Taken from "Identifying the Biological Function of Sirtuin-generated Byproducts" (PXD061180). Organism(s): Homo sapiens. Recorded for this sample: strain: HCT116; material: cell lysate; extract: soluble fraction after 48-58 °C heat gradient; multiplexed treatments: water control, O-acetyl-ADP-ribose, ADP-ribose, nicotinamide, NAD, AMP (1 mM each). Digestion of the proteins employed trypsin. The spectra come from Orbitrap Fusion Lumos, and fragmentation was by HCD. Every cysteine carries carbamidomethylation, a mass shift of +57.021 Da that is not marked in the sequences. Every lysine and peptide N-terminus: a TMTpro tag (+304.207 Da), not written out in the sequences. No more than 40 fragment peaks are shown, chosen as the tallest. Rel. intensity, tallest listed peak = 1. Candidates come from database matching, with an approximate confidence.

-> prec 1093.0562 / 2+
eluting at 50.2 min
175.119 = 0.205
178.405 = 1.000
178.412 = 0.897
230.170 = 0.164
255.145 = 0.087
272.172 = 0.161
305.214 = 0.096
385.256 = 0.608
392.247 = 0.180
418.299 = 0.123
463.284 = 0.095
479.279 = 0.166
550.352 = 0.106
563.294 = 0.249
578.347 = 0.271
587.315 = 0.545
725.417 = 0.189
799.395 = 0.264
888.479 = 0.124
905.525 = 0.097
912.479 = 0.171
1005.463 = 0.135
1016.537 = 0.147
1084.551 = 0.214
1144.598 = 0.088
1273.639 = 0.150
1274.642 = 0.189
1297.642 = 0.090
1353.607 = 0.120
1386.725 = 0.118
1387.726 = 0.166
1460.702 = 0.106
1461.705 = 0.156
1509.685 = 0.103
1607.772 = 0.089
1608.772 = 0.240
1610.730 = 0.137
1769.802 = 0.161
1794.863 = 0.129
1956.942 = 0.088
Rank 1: SSVFYQQELPDSDLPR
Probability: 0.99
Competing matches: n/a
Mods: only the fixed ones | Calculated monoisotopic mass: 2184.1024 Da | Error: -2.1 ppm | Protein match: Centrosome-associated protein ALMS1 (ALMS1, Q8TCU4) | Organism: Homo sapiens | Measured neutral mass: 2184.098 Da | Stretches of unproven order: P10-D11, S12-D13
Fragment matches:
m/z 175.119: y1
m/z 255.145: y2-NH3
m/z 272.172: y2
m/z 305.214: tag ion
m/z 385.256: y3
m/z 392.247: b1
m/z 479.279: b2
m/z 550.352: a3
m/z 578.347: b3
m/z 587.315: y5
m/z 725.417: b4
m/z 799.395: y7
m/z 888.479: b5
m/z 912.479: y8
m/z 1016.537: b6
m/z 1084.551: prec-NH3++
m/z 1144.598: b7
m/z 1273.639: b8
m/z 1274.642: b8 M+1
m/z 1297.642: y11
m/z 1386.725: b9
m/z 1387.726: b9 M+1
m/z 1460.702: y12
m/z 1461.705: y12 M+1
m/z 1607.772: y13
Apparently also in the isolation window: LSTVEAYNPETDTWTR, charge 2, m/z 1094.05; its peaks: y4 563.294, b6 905.525, y8 1005.463, y11 1353.607, y15 1769.802